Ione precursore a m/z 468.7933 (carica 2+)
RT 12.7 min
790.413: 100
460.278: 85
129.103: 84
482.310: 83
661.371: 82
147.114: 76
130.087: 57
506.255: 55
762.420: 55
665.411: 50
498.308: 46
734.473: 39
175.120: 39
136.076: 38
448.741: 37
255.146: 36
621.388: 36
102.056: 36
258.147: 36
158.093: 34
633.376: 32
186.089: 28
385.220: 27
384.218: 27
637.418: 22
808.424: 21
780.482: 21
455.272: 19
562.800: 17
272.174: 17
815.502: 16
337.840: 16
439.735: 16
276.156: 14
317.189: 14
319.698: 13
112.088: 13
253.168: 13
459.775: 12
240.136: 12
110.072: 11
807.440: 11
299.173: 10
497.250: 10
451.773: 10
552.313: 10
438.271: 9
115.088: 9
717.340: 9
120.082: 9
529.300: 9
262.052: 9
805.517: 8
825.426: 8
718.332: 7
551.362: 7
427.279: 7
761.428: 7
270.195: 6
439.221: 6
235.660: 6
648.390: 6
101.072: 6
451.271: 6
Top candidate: NALRPIPR
Est. probability: 95%
Elemental formula: C41H73N15O10; Calculated monoisotopic mass: 935.5665 Da; Error: +5.9 ppm; Cleavages seen: 5 of 7; Protein match: Glycosyl transferase (C3Y92_04795, A0A4P6HJ42); Observed mass: 935.572 Da; Order not shown by the fragments: N1-A2, P5-I6
Identified fragments:
ion	m/z
imm. R-NH3	112.09
a2	158.09
y1	175.12
b2	186.09
y2-NH3	255.15
y2	272.17
b3	299.17
a4	427.28
b4	455.27
parent-NH3 2+	460.28
y4	482.31
y5-NH3	621.39
a6	637.42
b6-NH3	648.39
b6	665.41
y6-NH3	734.47
y7-NH3	805.52

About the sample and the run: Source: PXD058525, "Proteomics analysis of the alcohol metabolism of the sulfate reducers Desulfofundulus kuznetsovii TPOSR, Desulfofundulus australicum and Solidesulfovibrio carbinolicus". Sample conditions: material: cells; genotype: wild type; treatment: electron donor: methanol; dose: 20 mM; medium: sulfate basal medium with cobalt and vitamin B12; time: mid-exponential phase. Protease: trypsin. Instrument: Orbitrap Exploris 480, HCD.